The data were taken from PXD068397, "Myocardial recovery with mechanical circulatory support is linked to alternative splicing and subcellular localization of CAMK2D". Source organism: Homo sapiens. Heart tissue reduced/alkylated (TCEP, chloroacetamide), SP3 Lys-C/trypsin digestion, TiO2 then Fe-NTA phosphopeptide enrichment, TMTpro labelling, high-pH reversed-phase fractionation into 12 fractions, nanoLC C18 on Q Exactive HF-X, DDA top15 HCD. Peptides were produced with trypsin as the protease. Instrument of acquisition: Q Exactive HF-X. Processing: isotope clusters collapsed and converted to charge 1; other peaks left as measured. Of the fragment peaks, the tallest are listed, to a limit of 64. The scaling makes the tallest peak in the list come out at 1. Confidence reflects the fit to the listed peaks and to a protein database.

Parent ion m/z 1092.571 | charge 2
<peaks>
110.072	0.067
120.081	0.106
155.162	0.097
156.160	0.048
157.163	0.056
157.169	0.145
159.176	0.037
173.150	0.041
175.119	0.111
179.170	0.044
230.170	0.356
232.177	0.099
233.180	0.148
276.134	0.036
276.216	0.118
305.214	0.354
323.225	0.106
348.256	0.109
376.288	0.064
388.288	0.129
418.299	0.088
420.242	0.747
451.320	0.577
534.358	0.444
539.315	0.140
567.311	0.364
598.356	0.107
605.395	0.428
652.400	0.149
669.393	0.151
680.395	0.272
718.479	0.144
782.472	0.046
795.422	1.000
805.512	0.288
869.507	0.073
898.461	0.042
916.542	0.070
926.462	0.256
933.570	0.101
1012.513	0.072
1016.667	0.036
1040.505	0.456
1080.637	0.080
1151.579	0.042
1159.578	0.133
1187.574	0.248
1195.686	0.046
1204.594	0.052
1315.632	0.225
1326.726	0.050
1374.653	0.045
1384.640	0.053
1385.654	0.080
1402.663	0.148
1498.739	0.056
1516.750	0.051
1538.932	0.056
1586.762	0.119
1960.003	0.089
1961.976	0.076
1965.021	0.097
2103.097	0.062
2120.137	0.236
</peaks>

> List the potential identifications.
[TMTpro]-DFLDMNFQSLAM[Oxidation]K[TMTpro] [99%]

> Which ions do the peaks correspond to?
y1 +K[TMTpro] 451.320
y2 +M[Oxidation] 598.356
y3 +A 669.393
y4 +L 782.472
y5 +S 869.507
b1 +[TMTpro]-D 420.242
b2 +F 567.311
b3 +L 680.395
b4 +D 795.422
b5 +M 926.462
b6 +N 1040.505
b7 +F 1187.574
b8 +Q 1315.632
b9 +S 1402.663
y2-CH4SO 534.358
y3-CH4SO 605.395
y4-CH4SO 718.479
y5-CH4SO 805.512
y6-CH4SO 933.570
y7-CH4SO 1080.637
a2 539.315
a3 652.400
a6 1012.513
a7 1159.578
int(FQ) 276.134
Imm-F 120.081
tag ion 305.214

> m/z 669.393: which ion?
The identity of the m/z 669.393 peak is y3: the last 3 residues (AMK), charge 1+.

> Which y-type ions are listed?
y1, y2, y3, y4 and y5.

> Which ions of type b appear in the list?
b1, b2, b3, b4, b5, b6, b7, b8 and b9.

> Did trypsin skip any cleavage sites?
It has none.